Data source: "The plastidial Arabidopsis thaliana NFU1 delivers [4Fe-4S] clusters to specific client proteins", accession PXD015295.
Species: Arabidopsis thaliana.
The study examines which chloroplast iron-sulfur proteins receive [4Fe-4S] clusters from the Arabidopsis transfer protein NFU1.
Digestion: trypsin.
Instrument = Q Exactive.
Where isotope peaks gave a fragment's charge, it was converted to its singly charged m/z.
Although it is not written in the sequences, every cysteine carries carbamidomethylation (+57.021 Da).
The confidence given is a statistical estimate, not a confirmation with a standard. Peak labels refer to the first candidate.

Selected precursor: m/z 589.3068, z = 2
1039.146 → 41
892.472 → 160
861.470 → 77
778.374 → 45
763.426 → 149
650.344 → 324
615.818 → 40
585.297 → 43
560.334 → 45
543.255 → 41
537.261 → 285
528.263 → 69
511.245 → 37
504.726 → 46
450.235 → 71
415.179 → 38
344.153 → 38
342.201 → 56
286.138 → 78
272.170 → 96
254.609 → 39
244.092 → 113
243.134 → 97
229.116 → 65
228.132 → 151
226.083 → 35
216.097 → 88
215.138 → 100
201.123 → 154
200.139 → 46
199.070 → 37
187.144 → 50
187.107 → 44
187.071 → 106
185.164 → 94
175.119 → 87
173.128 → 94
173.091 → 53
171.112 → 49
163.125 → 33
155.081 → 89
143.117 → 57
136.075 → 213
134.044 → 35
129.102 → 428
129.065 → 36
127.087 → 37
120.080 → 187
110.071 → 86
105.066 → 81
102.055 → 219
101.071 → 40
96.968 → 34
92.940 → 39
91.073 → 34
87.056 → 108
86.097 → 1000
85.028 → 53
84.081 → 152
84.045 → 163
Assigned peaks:
| m/z | ion |
|---|---|
| 84.05 | immonium E-H2O |
| 86.10 | immonium L/I |
| 102.06 | immonium E |
| 175.12 | y1 |
| 187.07 | b2 |
| 286.14 | b3 |
| 342.20 | internal-VEL |
| 415.18 | b4 |
| 450.24 | y4 |
| 528.26 | b5 |
| 537.26 | y5 |
| 650.34 | y6 |
| 763.43 | y7 |
| 892.47 | y8 |
Call: ADVELISSSTR, near certain
Theoretical neutral mass: 1176.5986 Da; Error: +0.4 ppm; Backbone bonds with an ion: 7 of 10; Stretches of unproven order: A1-D2, S8-T10